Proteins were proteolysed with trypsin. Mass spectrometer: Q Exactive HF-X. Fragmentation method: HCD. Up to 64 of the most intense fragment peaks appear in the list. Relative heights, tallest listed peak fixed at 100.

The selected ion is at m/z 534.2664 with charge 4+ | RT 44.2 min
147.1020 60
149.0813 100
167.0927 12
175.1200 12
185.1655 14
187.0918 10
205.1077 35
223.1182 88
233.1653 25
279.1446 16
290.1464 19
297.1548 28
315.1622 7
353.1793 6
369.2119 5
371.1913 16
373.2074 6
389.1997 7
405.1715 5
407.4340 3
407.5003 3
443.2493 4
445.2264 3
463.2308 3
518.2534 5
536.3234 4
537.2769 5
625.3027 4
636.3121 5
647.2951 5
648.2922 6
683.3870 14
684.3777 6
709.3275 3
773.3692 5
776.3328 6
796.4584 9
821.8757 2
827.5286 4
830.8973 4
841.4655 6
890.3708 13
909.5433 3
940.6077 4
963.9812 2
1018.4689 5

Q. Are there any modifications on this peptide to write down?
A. None.

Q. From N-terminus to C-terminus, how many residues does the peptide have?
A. The peptide is 18 residues long.

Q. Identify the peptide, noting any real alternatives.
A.
  FLDVNKDNGLKNEELDDR (99%)

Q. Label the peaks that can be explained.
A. 175.1200 [y1], 233.1653 [a2], 290.1464 [y2], 405.1715 [y3], 518.2534 [y4], 625.3027 [y16³⁺], 647.2951 [y5], 709.3275 [y12²⁺], 773.3692 [y13²⁺], 776.3328 [y6], 821.8757 [y14-NH3²⁺], 890.3708 [y7], 1018.4689 [y8]

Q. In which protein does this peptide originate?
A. P-type Ca(2+) transporter (PF3D7_0106300, Q76NN8), residues 19 to 36.

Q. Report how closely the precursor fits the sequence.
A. Error in ppm: +1.2 (calculated m/z 534.2657).

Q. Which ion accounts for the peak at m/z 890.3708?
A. m/z 890.3708 is labelled y7, which refers to the last 7 residues (NEELDDR), charge 1+.